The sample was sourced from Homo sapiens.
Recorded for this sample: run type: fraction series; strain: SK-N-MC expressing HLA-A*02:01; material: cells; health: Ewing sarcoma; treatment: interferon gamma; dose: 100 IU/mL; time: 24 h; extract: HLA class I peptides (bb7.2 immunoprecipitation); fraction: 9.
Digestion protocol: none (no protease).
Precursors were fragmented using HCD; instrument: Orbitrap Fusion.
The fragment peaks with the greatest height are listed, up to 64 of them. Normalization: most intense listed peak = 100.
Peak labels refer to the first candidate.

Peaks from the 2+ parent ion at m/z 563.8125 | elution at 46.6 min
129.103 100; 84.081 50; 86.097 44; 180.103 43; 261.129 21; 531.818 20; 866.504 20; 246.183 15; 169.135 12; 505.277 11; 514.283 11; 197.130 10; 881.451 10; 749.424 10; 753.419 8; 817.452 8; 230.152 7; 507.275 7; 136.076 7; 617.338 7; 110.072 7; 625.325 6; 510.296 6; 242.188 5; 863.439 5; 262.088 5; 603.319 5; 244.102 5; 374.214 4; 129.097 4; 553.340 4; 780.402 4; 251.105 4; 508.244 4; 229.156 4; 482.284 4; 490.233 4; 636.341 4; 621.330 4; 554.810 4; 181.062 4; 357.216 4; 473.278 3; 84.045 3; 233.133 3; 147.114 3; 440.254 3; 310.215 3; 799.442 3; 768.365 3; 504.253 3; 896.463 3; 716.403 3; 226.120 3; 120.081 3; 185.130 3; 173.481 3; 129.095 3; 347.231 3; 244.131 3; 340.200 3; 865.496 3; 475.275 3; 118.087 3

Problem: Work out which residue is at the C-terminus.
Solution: V, valine.

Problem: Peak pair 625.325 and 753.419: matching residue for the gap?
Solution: The gap comes to 128.094. The residue that fits is lysine (K), residue mass 128.095.

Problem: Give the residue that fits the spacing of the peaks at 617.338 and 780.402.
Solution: The gap comes to 163.064. The residue that fits is tyrosine (Y), residue mass 163.063.

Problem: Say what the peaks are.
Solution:
| m/z | ion |
|---|---|
| 84.081 | imm K-NH3 |
| 86.097 | imm L/I |
| 118.087 | y1 |
| 136.076 | imm Y |
| 197.130 | b2-CH4SO |
| 229.156 | y2-NH3 |
| 233.133 | a2 |
| 246.183 | y2 |
| 261.129 | b2 |
| 310.215 | b3-CH4SO |
| 347.231 | y3 |
| 357.216 | LKD internal |
| 374.214 | b3 |
| 475.275 | y8-CH4SO++ |
| 504.253 | M[Oxidation]LKD internal |
| 505.277 | b8++ |
| 507.275 | y8++ |
| 508.244 | KDYT internal |
| 510.296 | y4 |
| 531.818 | p-CH4SO++ |
| 553.340 | b5-CH4SO |
| 554.810 | p-H2O++ |
| 617.338 | b5 |
| 625.325 | y5 |
| 716.403 | b6-CH4SO |
| 753.419 | y6 |
| 780.402 | b6 |
| 817.452 | b7-CH4SO |
| 863.439 | b7-H2O |
| 866.504 | y7 |
| 881.451 | b7 |

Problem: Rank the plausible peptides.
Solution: LM[Oxidation]LKDYTKV (0.99)

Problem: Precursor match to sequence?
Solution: m/z calculated: 563.8125. Resulting error: +0.1 ppm.

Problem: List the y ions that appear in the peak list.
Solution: y1, y2, y3, y4, y5, y6, y7 and y8.